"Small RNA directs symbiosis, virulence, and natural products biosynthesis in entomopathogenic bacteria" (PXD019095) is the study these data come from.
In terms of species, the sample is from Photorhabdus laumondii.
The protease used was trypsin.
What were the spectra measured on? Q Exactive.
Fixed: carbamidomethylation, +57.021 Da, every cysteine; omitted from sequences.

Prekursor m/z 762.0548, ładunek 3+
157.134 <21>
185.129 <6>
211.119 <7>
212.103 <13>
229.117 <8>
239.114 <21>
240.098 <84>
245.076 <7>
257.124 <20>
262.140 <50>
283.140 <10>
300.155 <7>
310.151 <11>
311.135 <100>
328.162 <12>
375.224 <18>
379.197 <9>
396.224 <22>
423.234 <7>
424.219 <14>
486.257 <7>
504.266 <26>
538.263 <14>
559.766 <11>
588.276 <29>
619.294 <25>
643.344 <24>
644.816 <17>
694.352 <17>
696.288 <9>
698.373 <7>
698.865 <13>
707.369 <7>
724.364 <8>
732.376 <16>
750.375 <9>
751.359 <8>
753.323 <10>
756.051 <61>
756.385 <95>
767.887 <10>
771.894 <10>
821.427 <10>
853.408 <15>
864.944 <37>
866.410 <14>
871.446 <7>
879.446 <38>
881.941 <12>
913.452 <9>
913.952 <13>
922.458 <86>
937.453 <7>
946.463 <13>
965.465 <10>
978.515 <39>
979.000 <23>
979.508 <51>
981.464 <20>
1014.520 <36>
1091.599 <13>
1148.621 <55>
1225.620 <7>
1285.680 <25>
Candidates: {"QQAIDSVEQHGIVFIDEIDK": 0.99}
Chemical formula: C100H158N26O35
Theoretical neutral mass: 2283.1383 Da
Matched intensity: 90%
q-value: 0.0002
Measured neutral mass: 2283.143 Da
Order not shown by the fragments: D19-K20
Labelled peaks: 311.135 b3-NH3, 756.385 precursor-NH3^3+, 922.458 y16^2+, 240.098 b2-NH3, 756.051 precursor-H2O^3+, 1148.621 y10, 979.508 y17^2+ isotope, 262.140 y2, 978.515 y8, 879.446 y7, 864.944 y15^2+, 1014.520 y18^2+, 588.276 b11-H2O^2+, 504.266 y4, 1285.680 y11, 619.294 y5, 643.344 y11^2+, 979.000 y17^2+, 239.114 b2-H2O, 157.134 int(AI-CO), 981.464 b9-H2O, 257.124 b2, 375.224 y3, 644.816 b12-H2O^2+, 694.352 b13-H2O^2+, 732.376 y6, 853.408 b8-H2O, 538.263 b5-H2O, 424.219 b4-NH3, 698.865 y12-NH3^2+, 913.952 y16-NH3^2+, 1091.599 y9, 946.463 b17-H2O^2+, 881.941 b16-H2O^2+, 328.162 b3, 559.766 b10-H2O^2+, 310.151 y5^2+, 771.894 y13^2+, 767.887 b14-H2O^2+, 821.427 y14^2+, 913.452 y16-H2O^2+, 229.117 int(ID), 724.364 b7-H2O, 698.373 y12-H2O^2+, 300.155 int(AID), 423.234 b4-H2O, 486.257 y4-H2O, 245.076 int(DE), 707.369 y12^2+, 185.129 int(AI)